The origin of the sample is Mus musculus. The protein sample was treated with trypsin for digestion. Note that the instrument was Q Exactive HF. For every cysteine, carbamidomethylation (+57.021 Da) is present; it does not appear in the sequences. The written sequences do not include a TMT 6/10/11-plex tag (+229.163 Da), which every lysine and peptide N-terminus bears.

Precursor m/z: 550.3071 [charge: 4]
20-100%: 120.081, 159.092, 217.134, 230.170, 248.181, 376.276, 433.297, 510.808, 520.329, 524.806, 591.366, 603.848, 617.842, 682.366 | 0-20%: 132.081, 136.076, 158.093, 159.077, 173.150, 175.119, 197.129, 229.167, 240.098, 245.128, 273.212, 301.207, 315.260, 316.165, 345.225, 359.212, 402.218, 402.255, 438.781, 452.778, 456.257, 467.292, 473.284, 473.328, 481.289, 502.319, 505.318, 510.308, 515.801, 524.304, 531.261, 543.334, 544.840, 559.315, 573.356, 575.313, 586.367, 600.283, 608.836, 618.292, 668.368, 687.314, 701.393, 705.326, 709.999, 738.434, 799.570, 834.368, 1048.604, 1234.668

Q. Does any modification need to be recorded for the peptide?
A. The answer is no.

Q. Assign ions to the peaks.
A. {"whole tag": 230.170, "y3": 520.329, "y4": 591.366, "W immonium": 159.092, "b8 2+": 682.366, "y2": 433.297, "b6 2+": 524.806, "y1": 376.276, "internal PF-CO": 217.134, "F immonium": 120.081, "b7 2+": 617.842, "y5": 738.434, "b6-H2O 2+": 515.801, "b5 2+": 481.289, "b4 2+": 452.778, "internal PF": 245.128, "b6": 1048.604, "b7-H2O 2+": 608.836, "internal PFA": 316.165, "internal AS": 159.077, "y4-H2O": 573.356, "y3-H2O": 502.319}

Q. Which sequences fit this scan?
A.
1. KTSEGSWEPFASGK (high)

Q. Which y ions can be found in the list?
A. y1, y2, y3, y4 and y5.

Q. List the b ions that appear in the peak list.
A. b4, b5, b6, b7 and b8.

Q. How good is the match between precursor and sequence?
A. Taking 550.3070 as the calculated m/z, the error equals +0.2 ppm.

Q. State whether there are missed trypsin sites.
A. Yes, 1: after K1.